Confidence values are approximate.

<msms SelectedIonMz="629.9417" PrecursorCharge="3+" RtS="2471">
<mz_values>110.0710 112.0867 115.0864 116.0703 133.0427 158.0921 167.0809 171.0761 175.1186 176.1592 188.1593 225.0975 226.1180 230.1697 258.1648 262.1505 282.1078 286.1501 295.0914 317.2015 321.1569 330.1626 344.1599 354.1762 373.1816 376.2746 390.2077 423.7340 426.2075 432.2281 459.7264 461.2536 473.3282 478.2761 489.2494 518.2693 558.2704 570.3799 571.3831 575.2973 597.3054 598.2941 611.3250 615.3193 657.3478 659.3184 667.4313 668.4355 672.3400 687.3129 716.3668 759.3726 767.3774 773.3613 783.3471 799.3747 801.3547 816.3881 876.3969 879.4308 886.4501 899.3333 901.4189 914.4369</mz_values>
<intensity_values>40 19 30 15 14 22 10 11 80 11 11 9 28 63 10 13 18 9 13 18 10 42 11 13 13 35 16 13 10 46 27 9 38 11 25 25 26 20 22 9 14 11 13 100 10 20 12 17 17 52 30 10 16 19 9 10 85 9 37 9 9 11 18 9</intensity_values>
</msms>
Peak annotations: 615.3193 is y5 | 801.3547 is b6-H3PO4 | 175.1186 is y1 | 230.1697 is whole tag | 687.3129 is b5-H3PO4 | 432.2281 is b2 | 876.3969 is y7 | 716.3668 is y6 | 226.1180 is int PQ | 558.2704 is b4-H3PO4 | 518.2693 is y4 | 489.2494 is b3 | 158.0921 is y1-NH3 | 112.0867 is Imm-R-NH3 | 317.2015 is b1 | 390.2077 is y3 | 133.0427 is Imm-C(cam) | 597.3054 is y5-H2O | 262.1505 is y2 | 373.1816 is y3-NH3 | 354.1762 is int PQQ | 598.2941 is y5-NH3 | 899.3333 is b6 | 914.4369 is b7-H3PO4 | 461.2536 is a3
Best hit: [+229.1629]-SDGS[+79.9663]ENLC[+57.0215]TPQQSR, very high, 99%
Formula: C68[13C]4H120N22[15N]O32PS | Share of listed intensity explained: 55% | Bonds covered: 11 of 13 | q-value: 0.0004 | From protein: Pericentriolar material 1 protein (PCM1, Q15154)

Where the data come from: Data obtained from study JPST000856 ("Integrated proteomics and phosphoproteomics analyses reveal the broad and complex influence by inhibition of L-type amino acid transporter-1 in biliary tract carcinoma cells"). Origin (species): Homo sapiens. Conditions of this sample: strain: KKU-100; material: biliary tract cancer cells; extract: IMAC phosphopeptide enrichment. Digestion enzyme: trypsin. Run on Q Exactive.